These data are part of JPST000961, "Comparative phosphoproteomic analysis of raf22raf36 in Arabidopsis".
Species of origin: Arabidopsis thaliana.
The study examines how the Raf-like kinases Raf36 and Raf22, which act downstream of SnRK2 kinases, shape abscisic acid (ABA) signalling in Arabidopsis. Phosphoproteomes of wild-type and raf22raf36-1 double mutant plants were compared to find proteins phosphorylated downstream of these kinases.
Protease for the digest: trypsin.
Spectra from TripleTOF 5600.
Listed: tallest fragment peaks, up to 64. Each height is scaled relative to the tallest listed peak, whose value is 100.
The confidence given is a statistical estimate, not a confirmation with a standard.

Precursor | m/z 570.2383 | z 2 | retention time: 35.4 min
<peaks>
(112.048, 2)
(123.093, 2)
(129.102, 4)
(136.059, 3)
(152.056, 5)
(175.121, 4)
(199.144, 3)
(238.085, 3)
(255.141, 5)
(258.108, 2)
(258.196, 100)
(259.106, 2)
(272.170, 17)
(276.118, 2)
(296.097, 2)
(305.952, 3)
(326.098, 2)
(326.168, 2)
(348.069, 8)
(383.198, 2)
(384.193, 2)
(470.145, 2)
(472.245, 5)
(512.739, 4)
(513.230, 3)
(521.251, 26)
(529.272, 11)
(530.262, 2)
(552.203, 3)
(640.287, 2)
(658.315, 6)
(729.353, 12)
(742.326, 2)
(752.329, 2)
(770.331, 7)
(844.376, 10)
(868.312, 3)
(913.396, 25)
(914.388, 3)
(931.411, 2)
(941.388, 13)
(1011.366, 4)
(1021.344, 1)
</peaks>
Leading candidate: KS[Phospho]DAEGAEPR
Probability: 0.99
Other candidates: none
PTMs: phosphorylation on S2 | Chemical formula: C42H71N14O21P | Intensity explained: 45% | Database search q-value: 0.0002 | Neutral mass: 1138.462 Da | Residues whose order the peaks leave open: A7-E8
Assigned peaks: y1 at 175.12; y2-NH3 at 255.14; AEG internal at 258.11; y2 at 272.17; b2 at 296.10; y3-H2O at 383.20; b4-H3PO4 at 384.19; y4 at 472.25; b5-H3PO4 at 513.23; parent-H3PO4++ at 521.25; y5 at 529.27; y6 at 658.32; y7 at 729.35; b8-H3PO4 at 770.33; y8 at 844.38; b8 at 868.31; y9-H3PO4 at 913.40; y9 at 1011.37